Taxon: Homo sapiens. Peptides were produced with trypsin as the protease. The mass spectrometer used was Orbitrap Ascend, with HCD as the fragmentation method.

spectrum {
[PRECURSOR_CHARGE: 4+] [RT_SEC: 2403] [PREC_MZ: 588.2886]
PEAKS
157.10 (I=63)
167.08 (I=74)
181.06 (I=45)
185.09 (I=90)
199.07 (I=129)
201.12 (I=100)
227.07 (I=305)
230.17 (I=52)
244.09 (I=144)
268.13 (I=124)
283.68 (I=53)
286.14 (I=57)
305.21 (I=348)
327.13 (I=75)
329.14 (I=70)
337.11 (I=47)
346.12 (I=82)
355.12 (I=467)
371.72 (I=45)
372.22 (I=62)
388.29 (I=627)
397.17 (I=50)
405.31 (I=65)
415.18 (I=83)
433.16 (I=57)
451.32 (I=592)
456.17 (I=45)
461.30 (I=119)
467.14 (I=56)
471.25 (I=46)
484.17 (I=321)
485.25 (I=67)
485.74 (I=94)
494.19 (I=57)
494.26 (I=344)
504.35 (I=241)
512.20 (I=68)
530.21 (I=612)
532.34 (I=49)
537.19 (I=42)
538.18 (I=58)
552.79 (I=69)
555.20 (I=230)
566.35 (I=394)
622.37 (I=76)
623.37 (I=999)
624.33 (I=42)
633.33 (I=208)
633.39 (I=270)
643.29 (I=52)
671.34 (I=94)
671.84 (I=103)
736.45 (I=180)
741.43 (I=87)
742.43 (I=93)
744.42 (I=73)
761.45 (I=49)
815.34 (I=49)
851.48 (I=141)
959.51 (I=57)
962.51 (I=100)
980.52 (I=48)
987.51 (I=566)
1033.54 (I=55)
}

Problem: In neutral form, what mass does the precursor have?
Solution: Multiplying (m/z − 1.00728) by 4 gives a neutral mass of 2349.125 Da.

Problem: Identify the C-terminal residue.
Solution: The residue is lysine (K).

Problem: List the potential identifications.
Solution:
#1 [Acetyl]-S[Phospho]DQEAK[TMTpro]PSTEDLGDK[TMTpro]: 99%

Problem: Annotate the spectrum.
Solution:
ion	m/z
y_1	451.32
y_2	566.35
y_2++	283.68
y_3	623.37
y_4	736.45
y_5	851.48
y_6	980.52
y_9++	633.33
y_6-H2O	962.51
y_9-H2O++	624.33
b_2-H3PO4	227.07
b_3-H3PO4	355.12
b_4-H3PO4	484.17
b_5-H3PO4	555.20
b_6-H3PO4	987.51
b_6-H3PO4++	494.26
internal PS-CO	157.10
internal PS-H2O	167.08
internal PS	185.09
internal DQ	244.09
internal PST-H2O	268.13
internal PST	286.14
internal QEA	329.14
internal TED	346.12
internal PSTE	415.18
internal STED	433.16
internal AK[TMTpro]	504.35
internal PSTED	530.21
internal EAK[TMTpro]	633.39
internal PSTEDL	643.29
internal QEAK[TMTpro]	761.45
whole tag	305.21